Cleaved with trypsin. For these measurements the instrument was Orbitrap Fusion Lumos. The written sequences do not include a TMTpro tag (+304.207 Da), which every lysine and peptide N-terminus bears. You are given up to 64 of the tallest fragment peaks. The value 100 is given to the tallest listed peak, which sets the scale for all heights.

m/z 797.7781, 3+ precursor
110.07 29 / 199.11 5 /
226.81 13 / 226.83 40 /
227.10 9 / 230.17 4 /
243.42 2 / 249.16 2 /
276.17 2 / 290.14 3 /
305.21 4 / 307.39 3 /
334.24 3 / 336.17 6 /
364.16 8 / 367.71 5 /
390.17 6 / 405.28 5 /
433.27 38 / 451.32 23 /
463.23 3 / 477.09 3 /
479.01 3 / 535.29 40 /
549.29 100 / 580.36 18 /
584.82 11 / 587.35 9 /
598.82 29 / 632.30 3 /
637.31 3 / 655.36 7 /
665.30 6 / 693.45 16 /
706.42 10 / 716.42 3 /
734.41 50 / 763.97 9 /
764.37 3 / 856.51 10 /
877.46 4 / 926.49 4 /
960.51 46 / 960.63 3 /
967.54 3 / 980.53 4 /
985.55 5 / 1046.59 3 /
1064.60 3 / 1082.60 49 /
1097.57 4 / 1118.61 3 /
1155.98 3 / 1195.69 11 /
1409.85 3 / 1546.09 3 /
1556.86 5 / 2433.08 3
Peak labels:
- b7++, 549.29
- b4, 734.41
- y6, 1082.60
- b6, 960.51
- b1, 433.27
- imm H, 110.07
- b8++, 598.82
- y1, 451.32
- y2, 580.36
- y3, 693.45
- y7, 1195.69
- y4, 856.51
- a4, 706.42
- b3, 587.35
- internal PE, 227.10
- internal PEH, 364.16
- b9++, 655.36
- internal PGFPEH, 665.30
- internal PEY, 390.17
- y5, 985.55
- a1, 405.28
- internal PE-CO, 199.11
- whole tag, 305.21
- b7, 1097.57
- y5-H2O, 967.54
- y9++, 716.42
- y6-H2O, 1064.60
- internal PEHV, 463.23
Ranked matches:
1) QPGFPEHVLPEYLEK (confidence 99%)
Chemical formula: C100[13C]14H173N21[15N]4O30
Monoisotopic mass: 2390.3131 Da
Matched intensity: 72%
Precursor neutral mass: 2390.312 Da